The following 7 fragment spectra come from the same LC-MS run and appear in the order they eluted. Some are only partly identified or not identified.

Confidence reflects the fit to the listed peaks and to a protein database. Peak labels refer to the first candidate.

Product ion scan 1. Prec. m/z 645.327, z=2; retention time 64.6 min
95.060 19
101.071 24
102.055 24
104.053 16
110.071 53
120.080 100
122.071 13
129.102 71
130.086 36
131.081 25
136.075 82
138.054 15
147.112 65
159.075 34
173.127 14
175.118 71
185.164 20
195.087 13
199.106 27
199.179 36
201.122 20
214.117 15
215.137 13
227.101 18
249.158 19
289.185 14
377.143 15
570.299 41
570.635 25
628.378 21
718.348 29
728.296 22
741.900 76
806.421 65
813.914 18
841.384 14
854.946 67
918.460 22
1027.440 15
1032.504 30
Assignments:
102.055	immonium E
129.102	y1-H2O
130.086	y1-NH3
131.081	a2
147.112	y1
159.075	b2
201.122	y2-NH3
289.185	y3
718.348	y6
918.460	y8
1032.504	y9
Hits:
#1 SAVNSINEWAAK: 0.99

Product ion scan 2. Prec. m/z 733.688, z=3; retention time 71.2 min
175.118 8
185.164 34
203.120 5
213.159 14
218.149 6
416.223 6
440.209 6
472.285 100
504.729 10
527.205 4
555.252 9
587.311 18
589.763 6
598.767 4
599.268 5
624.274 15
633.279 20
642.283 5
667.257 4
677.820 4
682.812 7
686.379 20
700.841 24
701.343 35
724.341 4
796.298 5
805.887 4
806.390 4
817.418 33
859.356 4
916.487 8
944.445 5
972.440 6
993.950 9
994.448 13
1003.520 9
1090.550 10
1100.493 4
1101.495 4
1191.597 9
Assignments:
175.118	y1
185.164	a2
213.159	b2
440.209	b8²⁺
472.285	y4
504.729	b9²⁺
555.252	b10²⁺
587.311	y5
589.763	b11-H2O²⁺
598.767	b11²⁺
599.268	b11²⁺ M+1
633.279	b12-H2O²⁺
642.283	b12²⁺
682.812	b13-H2O²⁺
686.379	y6
724.341	b7-H2O
817.418	y7
916.487	y8
993.950	y18²⁺
994.448	y18²⁺ M+1
1003.520	y9
1090.550	y10
1191.597	y11
Hits:
#1 LVSSHSMHETSSVMVDPVTR: 0.99

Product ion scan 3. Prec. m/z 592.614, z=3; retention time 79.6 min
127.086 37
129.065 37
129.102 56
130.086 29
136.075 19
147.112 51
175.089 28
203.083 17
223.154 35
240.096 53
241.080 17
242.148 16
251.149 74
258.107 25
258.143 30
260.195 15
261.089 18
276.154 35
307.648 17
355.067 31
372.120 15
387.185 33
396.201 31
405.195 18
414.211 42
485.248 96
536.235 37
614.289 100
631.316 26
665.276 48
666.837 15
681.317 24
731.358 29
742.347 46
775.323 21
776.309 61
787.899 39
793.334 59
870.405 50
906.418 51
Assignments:
129.102	y1-H2O
130.086	y1-NH3
136.075	immonium Y
147.112	y1
223.154	a2
240.096	internal EQ-H2O
242.148	internal QL
251.149	b2
258.107	internal EQ
258.143	y2-H2O
261.089	internal EM
276.154	y2
307.648	b5²⁺
387.185	y3-H2O
396.201	b3-H2O
405.195	y3
414.211	b3
485.248	b4
536.235	y4
614.289	b5
665.276	y5
742.347	b6
775.323	y6-H2O
776.309	y6-NH3
793.334	y6
870.405	b7
906.418	y7
Hits:
#1 HLYAEQQLQEMEEK: 0.99

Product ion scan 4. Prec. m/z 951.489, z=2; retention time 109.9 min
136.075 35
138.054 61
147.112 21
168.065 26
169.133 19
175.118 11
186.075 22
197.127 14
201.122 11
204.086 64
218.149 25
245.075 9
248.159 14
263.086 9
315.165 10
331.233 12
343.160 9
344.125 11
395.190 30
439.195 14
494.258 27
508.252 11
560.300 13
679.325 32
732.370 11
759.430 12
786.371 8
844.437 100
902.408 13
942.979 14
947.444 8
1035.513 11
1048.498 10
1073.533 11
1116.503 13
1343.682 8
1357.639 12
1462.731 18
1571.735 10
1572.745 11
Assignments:
136.075	immonium Y
147.112	y1
201.122	y2-NH3
218.149	y2
331.233	y3
343.160	internal IND
560.300	y5
786.371	b13²⁺
844.437	y14²⁺
942.979	precursor-NH3²⁺
1116.503	b9
1571.735	b13
1572.745	b13 M+1
Hits:
#1 VDPQNRYQDLINDIAK: 0.90

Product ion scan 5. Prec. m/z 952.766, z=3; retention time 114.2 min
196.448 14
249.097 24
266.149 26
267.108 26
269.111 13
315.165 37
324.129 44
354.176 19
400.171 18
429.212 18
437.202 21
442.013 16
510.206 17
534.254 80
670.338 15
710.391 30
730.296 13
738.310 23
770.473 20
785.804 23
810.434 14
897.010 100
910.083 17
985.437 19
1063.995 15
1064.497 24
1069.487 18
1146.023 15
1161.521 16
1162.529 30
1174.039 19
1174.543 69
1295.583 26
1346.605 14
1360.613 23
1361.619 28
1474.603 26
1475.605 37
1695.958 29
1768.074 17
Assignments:
249.097	b2-H2O
267.108	b2
324.129	b3
510.206	b4
710.391	y7
730.296	b6
1063.995	y20²⁺
1064.497	y20²⁺ M+1
1174.039	y22²⁺
1174.543	y11
1295.583	y24²⁺
1360.613	y12
1361.619	y12 M+1
Hits:
#1 (+42.01)-SHGWGYGPTNGPDKWGDEYPVANGPR: 0.90

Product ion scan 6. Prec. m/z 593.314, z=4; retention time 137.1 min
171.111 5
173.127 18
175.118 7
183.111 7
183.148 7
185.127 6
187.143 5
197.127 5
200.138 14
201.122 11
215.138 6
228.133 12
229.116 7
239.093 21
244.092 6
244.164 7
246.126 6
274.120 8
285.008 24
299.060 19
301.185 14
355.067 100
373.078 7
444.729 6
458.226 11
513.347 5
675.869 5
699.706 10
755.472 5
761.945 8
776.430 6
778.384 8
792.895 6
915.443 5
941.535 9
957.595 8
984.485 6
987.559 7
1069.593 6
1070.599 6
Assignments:
244.164	y2
246.126	a2
274.120	b2
301.185	y3
699.706	y20³⁺
941.535	y10
1069.593	y11
1070.599	y11 M+1
Hits:
#1 LC(+57.02)PPDHFALHIQSGVANVIGPK: 0.90

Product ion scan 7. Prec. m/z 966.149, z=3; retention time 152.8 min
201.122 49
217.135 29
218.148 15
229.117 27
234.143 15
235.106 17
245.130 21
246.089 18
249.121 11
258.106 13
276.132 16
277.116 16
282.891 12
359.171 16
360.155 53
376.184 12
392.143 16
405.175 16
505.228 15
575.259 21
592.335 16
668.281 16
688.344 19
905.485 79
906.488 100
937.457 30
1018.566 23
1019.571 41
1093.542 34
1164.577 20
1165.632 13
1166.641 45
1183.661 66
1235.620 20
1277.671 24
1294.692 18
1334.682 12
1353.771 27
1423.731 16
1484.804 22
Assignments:
201.122	a2
229.117	b2
376.184	b3
592.335	y10²⁺
1166.641	y10-NH3
1183.661	y10
1353.771	y12
1484.804	y13
Hits:
#1 DLFTETMDAFQIMGIPEEERIGLLK: 0.60
#2 NMITGTSQADC(+57.02)GVLIVAAGVGEFEAGISK isolated at M+1: 0.05
Another sequence also explains some of the peaks.

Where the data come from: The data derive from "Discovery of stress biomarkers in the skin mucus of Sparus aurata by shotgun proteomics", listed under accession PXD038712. The sample comes from Sparus aurata. Sample conditions: material: skin mucus; treatment: hypoxia. Proteins were proteolysed with trypsin. Recorded on Q Exactive.